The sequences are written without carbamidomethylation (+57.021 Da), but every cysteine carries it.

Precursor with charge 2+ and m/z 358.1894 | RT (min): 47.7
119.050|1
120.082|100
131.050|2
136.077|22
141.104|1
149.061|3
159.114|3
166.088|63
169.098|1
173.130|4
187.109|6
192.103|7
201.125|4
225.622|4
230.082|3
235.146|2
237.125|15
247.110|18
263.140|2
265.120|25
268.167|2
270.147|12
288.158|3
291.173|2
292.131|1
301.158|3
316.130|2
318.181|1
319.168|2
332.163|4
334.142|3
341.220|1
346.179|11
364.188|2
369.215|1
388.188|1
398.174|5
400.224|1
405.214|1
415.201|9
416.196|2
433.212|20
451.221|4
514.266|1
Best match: YTVSVF (more likely than not)
Annotated peaks:
m/z 120.082: imm. F
m/z 166.088: y1
m/z 265.120: b2
m/z 136.077: imm. Y
m/z 433.212: b4-H2O
m/z 247.110: b2-H2O
m/z 237.125: a2
m/z 270.147: int(TVS-H2O)
m/z 346.179: b3-H2O
m/z 187.109: int(VS)
m/z 451.221: b4
m/z 173.130: int(TV-CO)
m/z 201.125: int(TV)
m/z 288.158: int(TVS)
m/z 159.114: int(VS-CO)
m/z 364.188: b3
m/z 169.098: int(VS-H2O)

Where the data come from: The material is from Homo sapiens. These are HCD spectra.